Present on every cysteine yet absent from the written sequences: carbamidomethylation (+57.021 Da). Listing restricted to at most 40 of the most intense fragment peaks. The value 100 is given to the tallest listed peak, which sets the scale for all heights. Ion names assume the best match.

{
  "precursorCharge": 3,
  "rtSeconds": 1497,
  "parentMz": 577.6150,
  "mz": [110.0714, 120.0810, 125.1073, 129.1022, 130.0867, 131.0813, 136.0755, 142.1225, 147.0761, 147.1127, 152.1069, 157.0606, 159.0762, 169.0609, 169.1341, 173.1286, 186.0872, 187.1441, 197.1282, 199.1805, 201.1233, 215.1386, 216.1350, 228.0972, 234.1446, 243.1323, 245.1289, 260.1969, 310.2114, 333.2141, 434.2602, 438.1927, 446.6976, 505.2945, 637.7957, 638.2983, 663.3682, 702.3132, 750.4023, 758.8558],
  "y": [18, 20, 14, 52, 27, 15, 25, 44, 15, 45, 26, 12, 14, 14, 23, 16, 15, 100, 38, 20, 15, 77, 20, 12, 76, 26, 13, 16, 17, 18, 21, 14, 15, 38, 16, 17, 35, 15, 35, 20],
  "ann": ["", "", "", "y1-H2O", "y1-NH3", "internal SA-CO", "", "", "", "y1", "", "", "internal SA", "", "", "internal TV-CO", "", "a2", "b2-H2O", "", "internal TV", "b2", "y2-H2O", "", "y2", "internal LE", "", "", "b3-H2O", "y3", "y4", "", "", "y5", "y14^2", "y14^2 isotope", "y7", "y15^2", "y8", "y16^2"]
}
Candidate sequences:
  LTLEAEGSSASSAATVSK + a sodium ion in place of a proton (+21.982 Da) (site open) (0.90)
Source protein: Fibrinogen alpha chain (LOC106578169, A0A1S3N9Y0) | Protein's organism: Salmo salar

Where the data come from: The sample is from Salmo salar. Sample details: material: blood serum. Digestion of the proteins employed trypsin. Fragment spectra were generated by HCD and measured on Q Exactive.